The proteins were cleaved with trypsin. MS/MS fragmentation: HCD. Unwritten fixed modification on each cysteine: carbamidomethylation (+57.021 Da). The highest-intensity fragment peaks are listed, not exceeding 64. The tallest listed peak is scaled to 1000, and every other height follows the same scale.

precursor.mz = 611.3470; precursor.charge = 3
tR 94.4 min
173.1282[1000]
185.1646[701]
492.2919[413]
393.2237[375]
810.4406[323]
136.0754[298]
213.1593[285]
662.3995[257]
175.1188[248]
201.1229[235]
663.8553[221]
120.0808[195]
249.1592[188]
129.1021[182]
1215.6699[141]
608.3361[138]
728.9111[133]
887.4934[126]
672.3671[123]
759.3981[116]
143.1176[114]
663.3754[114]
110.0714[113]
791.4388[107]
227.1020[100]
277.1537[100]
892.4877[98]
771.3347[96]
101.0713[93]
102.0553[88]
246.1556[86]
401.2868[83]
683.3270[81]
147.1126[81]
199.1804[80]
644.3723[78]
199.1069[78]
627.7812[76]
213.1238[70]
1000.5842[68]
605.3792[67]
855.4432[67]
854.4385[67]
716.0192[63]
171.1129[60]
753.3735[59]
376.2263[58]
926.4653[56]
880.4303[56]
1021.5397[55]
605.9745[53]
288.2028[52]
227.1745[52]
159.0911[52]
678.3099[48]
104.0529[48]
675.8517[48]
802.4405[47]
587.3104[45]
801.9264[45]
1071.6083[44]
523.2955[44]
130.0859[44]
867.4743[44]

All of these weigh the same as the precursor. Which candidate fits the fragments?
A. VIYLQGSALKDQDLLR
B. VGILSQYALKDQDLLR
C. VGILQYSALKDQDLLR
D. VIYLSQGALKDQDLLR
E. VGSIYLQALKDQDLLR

(A)

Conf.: high, 99%
Peak annotations:
185.1646 a2
810.4406 y14++
136.0754 Imm-Y
213.1593 b2
175.1188 y1
663.8553 y12-NH3++
249.1592 internal IY-CO
1215.6699 y11
608.3361 y11++
728.9111 y13++
887.4934 y7
672.3671 y12++
759.3981 y6
277.1537 internal IY
101.0713 Imm-Q
401.2868 y3
199.1804 internal LL-CO
644.3723 y5
1000.5842 y8
376.2263 b3
288.2028 y2
227.1745 internal LL
802.4405 y14-NH3++ M+1
801.9264 y14-NH3++
1071.6083 y9